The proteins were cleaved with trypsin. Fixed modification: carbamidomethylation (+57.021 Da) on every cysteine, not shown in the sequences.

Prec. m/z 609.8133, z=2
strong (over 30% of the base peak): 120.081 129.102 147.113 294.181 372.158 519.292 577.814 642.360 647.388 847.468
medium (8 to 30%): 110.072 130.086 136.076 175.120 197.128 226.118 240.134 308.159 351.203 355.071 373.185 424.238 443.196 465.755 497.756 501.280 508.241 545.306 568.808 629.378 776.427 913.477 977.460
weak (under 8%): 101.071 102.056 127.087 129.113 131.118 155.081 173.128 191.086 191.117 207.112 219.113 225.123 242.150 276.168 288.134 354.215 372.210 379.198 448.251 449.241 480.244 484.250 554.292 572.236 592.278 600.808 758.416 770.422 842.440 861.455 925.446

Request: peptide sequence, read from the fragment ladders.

The precursor at m/z 609.8133 with charge 2+ has a neutral mass of 1217.612 Da.

y fragments, read from the C-terminus, starting with one water and one proton (19.018):
y1 147.113: +128.095 = K
y2 294.181: +147.068 = F
y4 519.292: +225.111 = possibly P + Q (order not shown)
y5 647.388: +128.096 = K
y6 776.427: +129.039 = E
y7 847.468: +71.041 = A
Step from the last y ion to MH+: 371.15 = a gap of unknown composition

b ions read from the N-terminal end; the starting point is a proton (1.007):
b 225.123: +224.116 = a gap of unknown composition
b 372.158: +147.035 = M(+15.99)
b 443.196: +71.038 = A
b 572.236: +129.040 = E
b 925.446: +353.210 = a gap of unknown composition
How far from the last b ion to MH+ minus water? 275.16 = possibly F + K (order not shown)

So far the sequence reads <gap 224.116>M[+15.9949]AEK<gap 225.111>FK, with masses in place of the unread parts.

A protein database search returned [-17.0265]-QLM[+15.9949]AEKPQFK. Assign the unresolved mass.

[-17.0265]-QL accounts for the 224.116 gap (calc. 224.116).
PQ accounts for the 225.111 gap (calc. 225.111).
Calculated mass 1217.611 Da; observed 1217.612 Da.

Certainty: confident
Peak labels:
ion	m/z
immonium Q	101.071
immonium E	102.056
immonium F	120.081
y1-H2O+	129.102
y1-NH3+	130.086
y1+	147.113
a2+	197.128
b2-H2O+	207.112
b2+	225.123
internal PQ	226.118
y2-H2O+	276.168
y2+	294.181
b3-CH4SO+	308.159
internal KPQ	354.215
b3+	372.158
internal PQF	373.185
b4-CH4SO+	379.198
y7++	424.238
b4+	443.196
y8-CH4SO++	465.755
y8++	497.756
y4-H2O+	501.280
b5-CH4SO+	508.241
y4+	519.292
y9++	554.292
b5+	572.236
precursor-CH4SO++	577.814
precursor-H2O++	600.808
y5+	647.388
y6-H2O+	758.416
y6+	776.427
y7+	847.468
b8+	925.446